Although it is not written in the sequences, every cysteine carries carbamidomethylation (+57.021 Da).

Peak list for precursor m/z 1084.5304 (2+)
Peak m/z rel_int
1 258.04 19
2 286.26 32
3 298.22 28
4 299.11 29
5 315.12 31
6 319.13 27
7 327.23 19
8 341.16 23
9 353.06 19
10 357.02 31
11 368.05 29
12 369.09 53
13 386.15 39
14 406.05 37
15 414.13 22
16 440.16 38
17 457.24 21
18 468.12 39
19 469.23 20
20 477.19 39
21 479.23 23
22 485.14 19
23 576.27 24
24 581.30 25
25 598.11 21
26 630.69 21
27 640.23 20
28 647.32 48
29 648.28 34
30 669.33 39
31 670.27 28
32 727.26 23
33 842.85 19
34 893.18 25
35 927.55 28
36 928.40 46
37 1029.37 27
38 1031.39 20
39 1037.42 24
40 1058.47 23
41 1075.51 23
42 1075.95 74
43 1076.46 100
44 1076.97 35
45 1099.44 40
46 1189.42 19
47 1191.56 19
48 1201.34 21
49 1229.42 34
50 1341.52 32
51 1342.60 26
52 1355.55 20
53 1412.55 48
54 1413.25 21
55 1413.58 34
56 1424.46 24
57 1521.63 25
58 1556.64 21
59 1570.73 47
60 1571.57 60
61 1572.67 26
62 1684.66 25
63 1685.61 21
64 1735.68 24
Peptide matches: {"QADAVLSAALEAIMDAVASGDK, carrying a sodium ion in place of a proton (+21.982 Da) at an undetermined site": 0.90}
From protein: Bacterial nucleoid protein Hbs (Tery_1610, Q115D5); Protein positions: 20-41
Annotated peaks:
- 1076.46: p-NH3^2
- 1075.95: p-H2O^2
- 369.09: b4-NH3
- 647.32: y7
- 1412.55: y14
- 1570.73: y16
- 386.15: b4
- 468.12: b5-NH3
- 477.19: y5
- 406.05: y4
- 1341.52: y13
- 315.12: b3
- 368.05: b4-H2O
- 927.55: y19^2
- 298.22: b3-NH3
- 319.13: y3
- 1342.60: y13 isotope
- 1521.63: b15
- 581.30: b6-NH3
- 576.27: y6
- 457.24: a5
- 485.14: b5
- 842.85: y17^2

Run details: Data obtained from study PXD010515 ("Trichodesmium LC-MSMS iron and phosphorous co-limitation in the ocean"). The biological material was derived from Trichodesmium erythraeum IMS101. Experimental condition: strain: IMS101. Protein cleavage by trypsin. Instrument | Orbitrap Fusion. Fragment m/z values are accurate only to about 0.5.